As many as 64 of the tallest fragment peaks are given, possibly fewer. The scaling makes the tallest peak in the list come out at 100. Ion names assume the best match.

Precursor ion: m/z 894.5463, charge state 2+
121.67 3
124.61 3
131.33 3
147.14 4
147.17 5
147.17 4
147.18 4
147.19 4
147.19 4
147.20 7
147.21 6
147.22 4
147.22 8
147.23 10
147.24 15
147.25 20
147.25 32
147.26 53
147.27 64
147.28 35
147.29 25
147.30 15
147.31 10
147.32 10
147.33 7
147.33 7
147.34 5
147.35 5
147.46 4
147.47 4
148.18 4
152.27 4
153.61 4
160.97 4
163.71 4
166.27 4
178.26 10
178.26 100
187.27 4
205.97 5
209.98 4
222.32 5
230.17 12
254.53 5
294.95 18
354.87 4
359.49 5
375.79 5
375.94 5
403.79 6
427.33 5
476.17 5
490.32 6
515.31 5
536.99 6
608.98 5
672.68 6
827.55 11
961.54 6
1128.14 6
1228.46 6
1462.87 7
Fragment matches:
827.55 y5
490.32 b2
961.54 b6
230.17 cleaved tag
Proposed sequence: [+229.1629]-LFWIGDPQLIK[+229.1629] [0.60]; alternatively something unlisted [0.40]

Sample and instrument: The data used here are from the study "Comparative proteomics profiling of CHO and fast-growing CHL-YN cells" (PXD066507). Organism: Cricetulus griseus. Sample details: tmt channels: CHO-K1-IgG cells, CHL-YN-IgG cells, lung tissue (triplicates); fraction: 23. Digestion enzyme: trypsin. Acquired on Orbitrap Fusion Lumos with HCD.